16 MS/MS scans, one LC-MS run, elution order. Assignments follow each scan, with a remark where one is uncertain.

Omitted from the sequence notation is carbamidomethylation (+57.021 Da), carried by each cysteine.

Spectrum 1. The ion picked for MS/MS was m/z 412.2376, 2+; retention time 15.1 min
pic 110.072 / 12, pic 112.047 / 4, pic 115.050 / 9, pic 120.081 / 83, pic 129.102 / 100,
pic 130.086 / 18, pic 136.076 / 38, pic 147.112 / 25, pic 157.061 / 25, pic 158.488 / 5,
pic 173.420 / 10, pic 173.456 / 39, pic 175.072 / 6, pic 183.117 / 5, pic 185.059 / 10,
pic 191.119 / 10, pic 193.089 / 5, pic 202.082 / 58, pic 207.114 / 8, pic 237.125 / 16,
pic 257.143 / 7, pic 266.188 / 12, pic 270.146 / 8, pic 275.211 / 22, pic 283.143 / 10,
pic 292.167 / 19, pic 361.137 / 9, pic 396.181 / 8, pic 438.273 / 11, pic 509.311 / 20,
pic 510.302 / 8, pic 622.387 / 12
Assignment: SNIAYKK 0.99
Modifications: none
Peak labels: y1-H2O at 129.102, y1-NH3 at 130.086, immonium Y at 136.076, y1 at 147.112, b2-NH3 at 185.059, b2 at 202.082, y2 at 275.211, y3 at 438.273, y4 at 509.311, y5 at 622.387

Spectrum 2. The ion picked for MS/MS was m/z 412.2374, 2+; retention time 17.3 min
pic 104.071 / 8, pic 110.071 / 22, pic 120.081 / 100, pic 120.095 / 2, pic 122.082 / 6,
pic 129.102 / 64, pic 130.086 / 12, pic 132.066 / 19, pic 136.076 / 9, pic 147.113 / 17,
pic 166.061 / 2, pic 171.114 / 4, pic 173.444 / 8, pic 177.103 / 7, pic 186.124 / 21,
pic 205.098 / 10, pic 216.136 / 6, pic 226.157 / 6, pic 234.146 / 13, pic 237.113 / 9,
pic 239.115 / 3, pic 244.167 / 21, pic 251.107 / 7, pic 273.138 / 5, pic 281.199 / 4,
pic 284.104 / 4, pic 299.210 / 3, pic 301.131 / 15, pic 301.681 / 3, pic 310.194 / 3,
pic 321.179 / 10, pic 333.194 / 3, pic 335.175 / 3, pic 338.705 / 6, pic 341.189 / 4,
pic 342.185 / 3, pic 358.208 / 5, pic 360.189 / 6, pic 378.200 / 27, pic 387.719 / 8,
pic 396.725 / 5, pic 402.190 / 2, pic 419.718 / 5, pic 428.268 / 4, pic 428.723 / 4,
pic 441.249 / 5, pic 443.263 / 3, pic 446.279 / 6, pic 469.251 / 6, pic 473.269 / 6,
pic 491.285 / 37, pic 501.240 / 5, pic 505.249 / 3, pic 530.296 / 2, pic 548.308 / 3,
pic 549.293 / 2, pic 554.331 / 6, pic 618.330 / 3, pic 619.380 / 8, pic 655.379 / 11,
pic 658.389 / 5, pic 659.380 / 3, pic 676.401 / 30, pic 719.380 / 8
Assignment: FGKLGSSK 0.99
Modifications: none
Peak labels: immonium F at 120.081, y1-H2O at 129.102, y1-NH3 at 130.086, y1 at 147.113, internal-LG at 171.114, a2 at 177.103, internal-GK at 186.124, b2 at 205.098, y2-H2O at 216.136, y2 at 234.146, internal-GKL at 299.210, y6-NH3++ at 301.681, y6++ at 310.194, y3 at 321.179, b3 at 333.194, y7++ at 338.705, y4-H2O at 360.189, y4 at 378.200, b4-H2O at 428.268, b4 at 446.279, y5-H2O at 473.269, y5 at 491.285, y6 at 619.380, y7-H2O at 658.389, y7-NH3 at 659.380, y7 at 676.401

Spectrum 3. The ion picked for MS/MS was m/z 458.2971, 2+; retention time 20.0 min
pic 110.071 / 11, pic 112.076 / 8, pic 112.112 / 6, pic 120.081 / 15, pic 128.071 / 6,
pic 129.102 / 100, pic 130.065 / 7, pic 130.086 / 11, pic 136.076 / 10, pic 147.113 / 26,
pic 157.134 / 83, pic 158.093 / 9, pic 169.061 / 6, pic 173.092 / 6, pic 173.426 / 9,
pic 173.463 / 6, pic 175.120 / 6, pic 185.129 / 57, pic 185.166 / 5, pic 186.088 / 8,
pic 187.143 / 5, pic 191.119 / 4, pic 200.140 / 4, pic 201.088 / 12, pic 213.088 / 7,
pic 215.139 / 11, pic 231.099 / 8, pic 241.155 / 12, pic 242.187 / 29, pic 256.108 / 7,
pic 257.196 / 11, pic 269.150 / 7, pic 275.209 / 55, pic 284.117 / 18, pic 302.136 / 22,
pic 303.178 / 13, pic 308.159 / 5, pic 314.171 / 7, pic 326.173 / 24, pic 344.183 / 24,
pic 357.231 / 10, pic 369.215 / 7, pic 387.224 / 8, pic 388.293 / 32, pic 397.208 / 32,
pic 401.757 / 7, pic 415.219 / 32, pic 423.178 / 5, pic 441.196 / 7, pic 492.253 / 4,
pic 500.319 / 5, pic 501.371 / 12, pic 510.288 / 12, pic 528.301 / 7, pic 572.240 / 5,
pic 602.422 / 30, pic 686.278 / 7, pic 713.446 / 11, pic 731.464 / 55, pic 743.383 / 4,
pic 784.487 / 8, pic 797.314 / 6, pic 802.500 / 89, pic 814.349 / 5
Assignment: IAETIIKK 0.50; alternatively LAETIIKK 0.50
Mass alone cannot separate the I and L versions.
Peak labels (best match): y1-H2O at 129.102, y1-NH3 at 130.086, y1 at 147.113, a2 at 157.134, internal-AE-CO at 173.092, b2 at 185.129, internal-TI-CO at 187.143, internal-AE at 201.088, internal-ET-H2O at 213.088, internal-TI at 215.139, internal-ET at 231.099, internal-IK at 242.187, y2-H2O at 257.196, y2 at 275.209, internal-AET at 302.136, b3 at 314.171, internal-ETI-H2O at 326.173, internal-ETI at 344.183, y6-H2O++ at 357.231, a4 at 387.224, y3 at 388.293, b4-H2O at 397.208, y7++ at 401.757, b4 at 415.219, y4 at 501.371, b5-H2O at 510.288, b5 at 528.301, y5 at 602.422, y6-H2O at 713.446, y6 at 731.464, y7-H2O at 784.487, y7 at 802.500

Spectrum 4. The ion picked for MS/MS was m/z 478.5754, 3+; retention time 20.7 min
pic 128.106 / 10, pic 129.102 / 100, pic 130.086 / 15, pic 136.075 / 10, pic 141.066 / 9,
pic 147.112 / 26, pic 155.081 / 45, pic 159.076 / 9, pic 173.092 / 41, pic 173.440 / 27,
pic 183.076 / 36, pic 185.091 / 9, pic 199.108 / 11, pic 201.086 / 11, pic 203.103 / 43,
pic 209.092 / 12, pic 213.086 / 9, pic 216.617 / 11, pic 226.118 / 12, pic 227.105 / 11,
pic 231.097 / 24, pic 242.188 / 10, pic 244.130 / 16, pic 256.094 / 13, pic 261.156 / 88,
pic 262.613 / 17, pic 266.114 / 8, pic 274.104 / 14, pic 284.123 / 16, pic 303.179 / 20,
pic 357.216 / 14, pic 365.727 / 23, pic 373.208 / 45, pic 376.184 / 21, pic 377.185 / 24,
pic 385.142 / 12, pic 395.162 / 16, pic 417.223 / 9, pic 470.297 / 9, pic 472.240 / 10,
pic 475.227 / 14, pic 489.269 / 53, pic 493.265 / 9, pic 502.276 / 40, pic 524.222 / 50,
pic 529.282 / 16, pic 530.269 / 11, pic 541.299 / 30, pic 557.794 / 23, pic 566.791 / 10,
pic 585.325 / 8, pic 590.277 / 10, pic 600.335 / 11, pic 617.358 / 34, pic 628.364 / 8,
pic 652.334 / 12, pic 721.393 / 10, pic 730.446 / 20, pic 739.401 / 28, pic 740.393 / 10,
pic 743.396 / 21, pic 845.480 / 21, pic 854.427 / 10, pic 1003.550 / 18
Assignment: EATEGTDLKLDNK 0.99
Modifications: none
Peak labels: y1-H2O at 129.102, y1-NH3 at 130.086, internal-GT-H2O at 141.066, y1 at 147.112, internal-GT at 159.076, a2 at 173.092, b2-H2O at 183.076, b2 at 201.086, internal-TE-CO at 203.103, internal-TE-H2O at 213.086, internal-TE at 231.097, internal-LK at 242.188, y2-NH3 at 244.130, internal-GTD-H2O at 256.094, y2 at 261.156, internal-GTD at 274.104, b3-H2O at 284.123, y6-NH3++ at 357.216, y6++ at 365.727, y3 at 376.184, internal-DLKL at 470.297, y4-NH3 at 472.240, y4 at 489.269, y9-H2O++ at 493.265, y9++ at 502.276, y10-H2O++ at 557.794, y10++ at 566.791, y5-NH3 at 600.335, y5 at 617.358, y6 at 730.446, y7 at 845.480, y9 at 1003.550

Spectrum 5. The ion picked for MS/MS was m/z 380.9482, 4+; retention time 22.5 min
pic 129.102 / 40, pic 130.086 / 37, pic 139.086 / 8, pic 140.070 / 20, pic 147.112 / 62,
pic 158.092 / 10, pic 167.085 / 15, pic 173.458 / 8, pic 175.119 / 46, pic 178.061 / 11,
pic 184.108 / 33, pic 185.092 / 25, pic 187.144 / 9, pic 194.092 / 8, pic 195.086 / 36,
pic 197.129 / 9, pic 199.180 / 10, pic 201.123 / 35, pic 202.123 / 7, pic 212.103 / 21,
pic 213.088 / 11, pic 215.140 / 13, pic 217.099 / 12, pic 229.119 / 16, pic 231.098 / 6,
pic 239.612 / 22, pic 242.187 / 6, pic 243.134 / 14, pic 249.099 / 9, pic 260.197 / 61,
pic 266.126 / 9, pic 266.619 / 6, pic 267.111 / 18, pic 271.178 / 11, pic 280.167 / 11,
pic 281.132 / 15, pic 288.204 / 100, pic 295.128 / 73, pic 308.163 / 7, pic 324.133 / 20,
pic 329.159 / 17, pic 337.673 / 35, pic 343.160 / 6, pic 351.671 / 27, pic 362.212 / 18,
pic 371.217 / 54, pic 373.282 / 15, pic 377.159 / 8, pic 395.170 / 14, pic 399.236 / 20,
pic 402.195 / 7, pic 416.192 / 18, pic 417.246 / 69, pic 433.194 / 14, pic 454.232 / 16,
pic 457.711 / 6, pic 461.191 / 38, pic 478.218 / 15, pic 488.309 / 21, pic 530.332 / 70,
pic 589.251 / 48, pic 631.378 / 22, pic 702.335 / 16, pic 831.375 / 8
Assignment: GHEHQLETTDILK 0.99
Modifications: none
Peak labels: y1-H2O at 129.102, y1-NH3 at 130.086, y1 at 147.112, y3++ at 187.144, b2 at 195.086, b4++ at 231.098, y2-H2O at 242.187, y2 at 260.197, b5++ at 295.128, b3 at 324.133, b6-NH3++ at 343.160, b6++ at 351.671, y3 at 373.282, internal-EHQ-H2O at 377.159, internal-EHQ at 395.170, b7++ at 416.192, a4 at 433.194, b8-H2O++ at 457.711, b4 at 461.191, y4 at 488.309, b5 at 589.251, b6 at 702.335, b7 at 831.375

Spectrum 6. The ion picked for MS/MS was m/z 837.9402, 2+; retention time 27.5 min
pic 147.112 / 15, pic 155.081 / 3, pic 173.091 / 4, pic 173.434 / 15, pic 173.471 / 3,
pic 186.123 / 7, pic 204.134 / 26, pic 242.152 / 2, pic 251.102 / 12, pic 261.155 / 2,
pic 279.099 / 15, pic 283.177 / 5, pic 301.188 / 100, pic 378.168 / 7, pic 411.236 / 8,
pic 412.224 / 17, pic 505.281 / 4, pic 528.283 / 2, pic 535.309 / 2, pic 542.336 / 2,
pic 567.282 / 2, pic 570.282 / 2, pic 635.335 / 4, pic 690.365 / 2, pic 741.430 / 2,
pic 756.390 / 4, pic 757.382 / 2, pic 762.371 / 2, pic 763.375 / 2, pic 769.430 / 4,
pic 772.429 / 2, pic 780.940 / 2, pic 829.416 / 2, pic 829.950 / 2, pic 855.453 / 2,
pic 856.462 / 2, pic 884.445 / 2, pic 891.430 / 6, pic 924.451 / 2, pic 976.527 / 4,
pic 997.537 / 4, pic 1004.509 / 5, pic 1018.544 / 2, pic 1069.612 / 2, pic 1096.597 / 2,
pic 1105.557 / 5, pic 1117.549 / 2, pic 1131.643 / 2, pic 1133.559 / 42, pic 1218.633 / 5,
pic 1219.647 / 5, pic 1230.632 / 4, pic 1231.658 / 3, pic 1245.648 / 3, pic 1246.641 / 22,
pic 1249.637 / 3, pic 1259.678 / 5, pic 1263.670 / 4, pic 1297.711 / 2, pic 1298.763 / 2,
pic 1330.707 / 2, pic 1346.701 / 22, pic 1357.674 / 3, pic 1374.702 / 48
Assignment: DYVIDREIEIQPGK 0.99
Modifications: none
Peak labels: y1 at 147.112, internal-PG at 155.081, y2-H2O at 186.123, y2 at 204.134, internal-IQ at 242.152, a2 at 251.102, b2 at 279.099, y3-H2O at 283.177, y3 at 301.188, b3 at 378.168, y4-H2O at 411.236, y4-NH3 at 412.224, internal-REIE at 528.283, y9++ at 535.309, y5 at 542.336, b9++ at 567.282, b13-NH3++ at 756.390, b6 at 762.371, parent-NH3++ at 829.416, b7 at 891.430, b8 at 1004.509, y9 at 1069.612, a9 at 1105.557, b9 at 1133.559, b10 at 1246.641, y11 at 1297.711, a11 at 1346.701, b11-NH3 at 1357.674, b11 at 1374.702

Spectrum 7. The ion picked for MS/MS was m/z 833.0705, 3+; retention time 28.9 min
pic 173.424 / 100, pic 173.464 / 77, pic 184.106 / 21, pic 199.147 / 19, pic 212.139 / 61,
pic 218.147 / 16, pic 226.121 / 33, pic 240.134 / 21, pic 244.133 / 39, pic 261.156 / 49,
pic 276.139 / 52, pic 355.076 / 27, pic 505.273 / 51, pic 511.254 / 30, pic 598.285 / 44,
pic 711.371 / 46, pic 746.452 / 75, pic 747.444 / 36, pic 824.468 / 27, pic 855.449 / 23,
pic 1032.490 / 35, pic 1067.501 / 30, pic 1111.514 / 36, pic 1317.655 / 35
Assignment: M(ox)KTVENAFDKSYNELLSSYNK 0.75; alternatively MKTVENSFDKSYNELLSSYNK 0.10
The evidence is split between these peptides.
Peak labels (best match): b2-CH4SO at 212.139, y2-NH3 at 244.133, y2 at 261.156, b2 at 276.139, y4 at 511.254, y5 at 598.285, y6 at 711.371

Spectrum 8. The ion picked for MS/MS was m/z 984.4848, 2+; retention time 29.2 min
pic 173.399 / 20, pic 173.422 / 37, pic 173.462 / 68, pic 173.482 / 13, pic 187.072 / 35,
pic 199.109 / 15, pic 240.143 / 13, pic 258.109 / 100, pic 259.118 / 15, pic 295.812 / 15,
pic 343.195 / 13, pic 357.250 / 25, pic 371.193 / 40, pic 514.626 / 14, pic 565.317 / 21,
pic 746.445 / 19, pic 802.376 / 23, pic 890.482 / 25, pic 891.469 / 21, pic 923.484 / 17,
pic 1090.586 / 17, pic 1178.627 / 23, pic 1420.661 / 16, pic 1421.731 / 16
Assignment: GEALIDQSSITGEYM(ox)PIK 0.60; alternatively none of these 0.40
Peak labels: b2 at 187.072, b3 at 258.109, a4 at 343.195, y3 at 357.250, b4 at 371.193, y10-CH4SO at 1090.586

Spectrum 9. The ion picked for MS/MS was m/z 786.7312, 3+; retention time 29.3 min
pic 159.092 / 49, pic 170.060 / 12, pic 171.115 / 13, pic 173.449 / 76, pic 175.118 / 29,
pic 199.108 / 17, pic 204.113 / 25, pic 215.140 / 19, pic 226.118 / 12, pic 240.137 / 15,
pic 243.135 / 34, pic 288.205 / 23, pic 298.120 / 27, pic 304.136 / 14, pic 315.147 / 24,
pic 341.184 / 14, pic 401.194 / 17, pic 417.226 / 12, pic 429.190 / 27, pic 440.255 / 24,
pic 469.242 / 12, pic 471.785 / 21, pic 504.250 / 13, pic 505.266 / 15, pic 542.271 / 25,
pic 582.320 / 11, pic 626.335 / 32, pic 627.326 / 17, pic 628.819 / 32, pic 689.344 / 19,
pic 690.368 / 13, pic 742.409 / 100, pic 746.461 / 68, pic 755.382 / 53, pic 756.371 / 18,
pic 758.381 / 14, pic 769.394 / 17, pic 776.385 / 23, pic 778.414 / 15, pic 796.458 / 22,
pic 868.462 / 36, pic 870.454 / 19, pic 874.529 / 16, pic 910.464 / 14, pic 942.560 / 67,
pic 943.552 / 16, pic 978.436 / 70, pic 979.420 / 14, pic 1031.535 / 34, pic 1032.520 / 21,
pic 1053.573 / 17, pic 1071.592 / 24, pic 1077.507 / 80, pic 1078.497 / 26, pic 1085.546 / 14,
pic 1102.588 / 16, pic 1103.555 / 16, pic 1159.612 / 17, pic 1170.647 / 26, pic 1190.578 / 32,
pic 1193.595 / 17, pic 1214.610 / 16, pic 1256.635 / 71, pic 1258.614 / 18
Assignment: LEVGM(ox)IVTNEPGAYIEGSHGIR 0.90
Modifications: oxidation on M5
Peak labels: y1 at 175.118, a2 at 215.140, internal-PGA at 226.118, b2 at 243.135, y2 at 288.205, internal-VGM(ox) at 304.136, y6 at 626.335, y12++ at 628.819, y7 at 755.382, y8 at 868.462, y9 at 1031.535, y10-NH3 at 1085.546, b12 at 1256.635

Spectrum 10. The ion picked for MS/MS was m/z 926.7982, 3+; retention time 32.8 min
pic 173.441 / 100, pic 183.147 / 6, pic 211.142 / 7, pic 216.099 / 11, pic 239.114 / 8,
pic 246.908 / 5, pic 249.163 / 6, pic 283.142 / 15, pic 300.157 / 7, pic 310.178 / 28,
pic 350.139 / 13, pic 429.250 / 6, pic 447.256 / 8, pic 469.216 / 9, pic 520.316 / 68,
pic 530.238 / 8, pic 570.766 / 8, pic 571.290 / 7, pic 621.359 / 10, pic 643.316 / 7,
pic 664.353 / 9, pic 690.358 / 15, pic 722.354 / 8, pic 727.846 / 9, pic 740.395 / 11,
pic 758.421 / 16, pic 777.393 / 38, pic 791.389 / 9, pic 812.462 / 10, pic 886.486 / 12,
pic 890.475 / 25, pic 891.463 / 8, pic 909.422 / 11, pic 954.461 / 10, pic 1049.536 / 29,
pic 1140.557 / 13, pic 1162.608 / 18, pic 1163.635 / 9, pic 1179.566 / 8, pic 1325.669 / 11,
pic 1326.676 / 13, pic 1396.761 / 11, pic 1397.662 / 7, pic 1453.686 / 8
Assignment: GDKKSQFYGEIEAYLYQHTPLYK 0.99
Modifications: none
Peak labels: internal-PL-CO at 183.147, internal-PL at 211.142, internal-SQ at 216.099, internal-HT at 239.114, b3-H2O at 283.142, y2 at 310.178, b4 at 429.250, b8-NH3++ at 469.216, y4 at 520.316, internal-YQHT at 530.238, b10++ at 570.766, y5 at 621.359, y11-NH3++ at 690.358, y6-H2O at 740.395, y6 at 758.421, y7 at 886.486, b8 at 954.461, y8 at 1049.536, y9 at 1162.608, y10 at 1325.669, y10 M+1 at 1326.676, b13 at 1453.686

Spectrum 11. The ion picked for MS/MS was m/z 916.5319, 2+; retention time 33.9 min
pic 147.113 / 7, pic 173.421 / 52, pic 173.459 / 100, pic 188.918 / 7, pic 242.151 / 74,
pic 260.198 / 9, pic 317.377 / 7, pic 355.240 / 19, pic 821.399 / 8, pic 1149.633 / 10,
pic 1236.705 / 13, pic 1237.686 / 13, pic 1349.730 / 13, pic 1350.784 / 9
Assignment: LQIQLSLDKFTEGVIK 0.90
Modifications: none
Peak labels: y1 at 147.113, b2 at 242.151, y2 at 260.198, b3 at 355.240, y10 at 1149.633, y11 at 1236.705

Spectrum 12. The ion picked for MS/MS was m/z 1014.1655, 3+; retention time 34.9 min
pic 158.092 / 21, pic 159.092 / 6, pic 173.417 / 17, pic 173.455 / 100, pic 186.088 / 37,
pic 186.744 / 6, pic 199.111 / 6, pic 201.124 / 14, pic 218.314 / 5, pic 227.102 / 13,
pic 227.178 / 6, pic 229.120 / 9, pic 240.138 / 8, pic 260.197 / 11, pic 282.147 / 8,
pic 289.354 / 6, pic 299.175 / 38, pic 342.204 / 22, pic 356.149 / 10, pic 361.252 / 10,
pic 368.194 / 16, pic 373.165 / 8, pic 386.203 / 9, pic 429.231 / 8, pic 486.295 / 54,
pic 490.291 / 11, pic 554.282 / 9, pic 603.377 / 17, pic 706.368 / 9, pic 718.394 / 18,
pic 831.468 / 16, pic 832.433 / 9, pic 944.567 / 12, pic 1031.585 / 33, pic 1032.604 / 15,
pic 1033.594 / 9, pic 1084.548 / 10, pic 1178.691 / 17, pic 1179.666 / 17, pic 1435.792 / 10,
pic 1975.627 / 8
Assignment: NALSLDDFNKM(ox)NPEEQFSLIDIETIK 0.90
Modifications: oxidation on M11
Peak labels: a2 at 158.092, b2 at 186.088, y2 at 260.197, b3-NH3 at 282.147, b3 at 299.175, internal-LID at 342.204, b4-H2O at 368.194, b4 at 386.203, internal-LSLD at 429.231, y4 at 490.291, y5 at 603.377, y6 at 718.394, y7 at 831.468, y8 at 944.567, y9 at 1031.585, y12 at 1435.792

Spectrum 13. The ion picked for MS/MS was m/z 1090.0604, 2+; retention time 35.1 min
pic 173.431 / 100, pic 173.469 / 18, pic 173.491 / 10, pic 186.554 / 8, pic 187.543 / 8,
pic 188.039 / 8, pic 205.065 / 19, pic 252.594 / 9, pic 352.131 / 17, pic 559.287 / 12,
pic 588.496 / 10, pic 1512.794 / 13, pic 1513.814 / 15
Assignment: GM(ox)FITTPEEQGIWAGTILAK 0.60; alternatively none of these 0.40
Peak labels: b2 at 205.065, b3 at 352.131, y14 at 1512.794

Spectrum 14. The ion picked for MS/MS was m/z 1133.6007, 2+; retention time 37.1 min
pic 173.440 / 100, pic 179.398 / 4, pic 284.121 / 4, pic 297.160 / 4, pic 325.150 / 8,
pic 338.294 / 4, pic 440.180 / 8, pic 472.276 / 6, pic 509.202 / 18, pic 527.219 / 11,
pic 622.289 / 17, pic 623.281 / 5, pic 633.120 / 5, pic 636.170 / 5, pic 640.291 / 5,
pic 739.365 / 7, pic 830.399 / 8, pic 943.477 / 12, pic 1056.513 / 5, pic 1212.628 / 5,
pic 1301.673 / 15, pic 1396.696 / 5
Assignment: (pyro)-QNVDSLVIIPNDKLFDLPDK 0.90
Modifications: cyclisation to pyroglutamate on the N-terminus
Peak labels: a3 at 297.160, b3 at 325.150, b4 at 440.180, y4 at 472.276, b5-H2O at 509.202, b5 at 527.219, b6-H2O at 622.289, b6 at 640.291, b7 at 739.365, y11 at 1301.673

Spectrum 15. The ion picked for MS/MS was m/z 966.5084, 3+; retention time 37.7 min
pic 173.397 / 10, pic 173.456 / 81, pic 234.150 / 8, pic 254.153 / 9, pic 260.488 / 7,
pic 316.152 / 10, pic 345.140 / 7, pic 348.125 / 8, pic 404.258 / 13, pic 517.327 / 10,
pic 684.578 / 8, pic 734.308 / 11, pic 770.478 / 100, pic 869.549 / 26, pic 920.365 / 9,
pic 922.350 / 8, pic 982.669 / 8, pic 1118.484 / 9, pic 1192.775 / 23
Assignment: TDVAM(ox)EAADITITQDNPLLVPGVIGLSK 0.90
Modifications: oxidation on M5
Peak labels: internal-VPG at 254.153, b3 at 316.152, internal-TQD at 345.140, internal-AM(ox)E at 348.125, y4 at 404.258, y5 at 517.327, b7 at 734.308, y8 at 770.478, y9 at 869.549, b9 at 920.365, y12 at 1192.775

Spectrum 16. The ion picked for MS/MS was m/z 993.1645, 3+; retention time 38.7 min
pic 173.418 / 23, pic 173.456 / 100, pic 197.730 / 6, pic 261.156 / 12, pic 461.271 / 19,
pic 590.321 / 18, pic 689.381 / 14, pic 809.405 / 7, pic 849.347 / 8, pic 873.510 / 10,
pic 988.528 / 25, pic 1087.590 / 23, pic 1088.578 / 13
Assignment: VGLTSSANNVNLDEM(ox)DTLVDALVESLNK 0.90
Modifications: oxidation on M15
Peak labels: y2 at 261.156, y4 at 461.271, y5 at 590.321, y6 at 689.381, y8 at 873.510, y9 at 988.528, y10 at 1087.590

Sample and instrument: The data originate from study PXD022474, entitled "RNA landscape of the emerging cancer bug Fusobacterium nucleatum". Biological source: Fusobacterium nucleatum subsp. nucleatum ATCC 23726. Experimental condition: strain: ATCC 23726. The sample was digested using trypsin. Acquisition: HCD on Orbitrap Fusion.